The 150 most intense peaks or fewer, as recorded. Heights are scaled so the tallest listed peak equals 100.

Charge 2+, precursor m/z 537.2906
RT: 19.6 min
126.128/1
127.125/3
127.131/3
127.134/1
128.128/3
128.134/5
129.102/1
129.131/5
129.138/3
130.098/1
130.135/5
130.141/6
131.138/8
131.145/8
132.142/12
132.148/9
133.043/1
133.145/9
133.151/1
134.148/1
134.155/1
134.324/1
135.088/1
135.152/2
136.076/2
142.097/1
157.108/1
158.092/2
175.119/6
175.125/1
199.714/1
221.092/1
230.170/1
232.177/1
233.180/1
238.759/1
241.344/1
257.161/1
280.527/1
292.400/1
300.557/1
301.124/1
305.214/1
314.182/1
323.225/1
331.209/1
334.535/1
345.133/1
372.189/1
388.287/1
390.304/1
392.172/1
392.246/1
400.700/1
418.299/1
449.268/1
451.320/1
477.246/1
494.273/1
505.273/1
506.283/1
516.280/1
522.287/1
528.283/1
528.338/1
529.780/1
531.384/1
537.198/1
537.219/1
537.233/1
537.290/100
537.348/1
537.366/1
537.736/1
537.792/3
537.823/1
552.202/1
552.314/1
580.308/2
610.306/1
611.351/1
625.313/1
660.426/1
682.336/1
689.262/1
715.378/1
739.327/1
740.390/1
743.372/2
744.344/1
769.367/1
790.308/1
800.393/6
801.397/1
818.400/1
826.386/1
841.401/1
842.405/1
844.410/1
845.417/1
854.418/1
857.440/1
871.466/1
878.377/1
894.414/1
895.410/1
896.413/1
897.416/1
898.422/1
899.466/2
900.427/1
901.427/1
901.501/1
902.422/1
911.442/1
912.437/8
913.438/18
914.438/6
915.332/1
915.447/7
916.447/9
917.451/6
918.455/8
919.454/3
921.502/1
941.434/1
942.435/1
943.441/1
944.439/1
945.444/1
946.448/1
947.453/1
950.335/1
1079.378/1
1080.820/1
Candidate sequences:
  [TMTpro]-SGMYGVR [near certain, 99%]
Modified residues: a TMTpro tag on the N-terminus; Elemental formula: C40[13C]7H77N11[15N]2O13S; Cleavages seen: 6 of 6; Taxon: Mus musculus; Residues whose order the peaks leave open: none
Ions assigned: 175.12 [y1]; 331.21 [y3]; 494.27 [y4]; 625.31 [y5]; 682.34 [y6]; 392.25 [b1]; 449.27 [b2]; 580.31 [b3]; 743.37 [b4]; 800.39 [b5]; 899.47 [b6]; 157.11 [y1-H2O]; 158.09 [y1-NH3]; 257.16 [y2-NH3]; 314.18 [y3-NH3]; 477.25 [y4-NH3]; 552.31 [a3]; 715.38 [a4]; 871.47 [a6]; 528.28 [prec-H2O²⁺]; 537.29 [prec²⁺]; 136.08 [immonium Y]; 305.21 [cleaved tag]; 126.13 [tag reporter]; 127.13 [tag reporter]; 127.13 [tag reporter]; 127.13 [tag reporter]; 128.13 [tag reporter]; 128.13 [tag reporter]; 129.13 [tag reporter]; 129.14 [tag reporter]; 130.14 [tag reporter]; 130.14 [tag reporter]; 131.14 [tag reporter]; 131.15 [tag reporter]; 132.14 [tag reporter]; 132.15 [tag reporter]; 133.15 [tag reporter]; 133.15 [tag reporter]; 134.15 [tag reporter]; 134.16 [tag reporter]; 135.15 [tag reporter]; 801.40 [b5 isotope]

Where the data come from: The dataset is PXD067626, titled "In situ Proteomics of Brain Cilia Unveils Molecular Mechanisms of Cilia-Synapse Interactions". The sample was sourced from Mus musculus. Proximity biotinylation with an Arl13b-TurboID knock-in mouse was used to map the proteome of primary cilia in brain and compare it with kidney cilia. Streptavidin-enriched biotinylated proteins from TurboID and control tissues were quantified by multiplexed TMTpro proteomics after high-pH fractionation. The sample: extract: streptavidin-enriched biotinylated proteins; fraction: fraction 6. Proteins were subjected to digestion with trypsin. Fragmentation was done with HCD.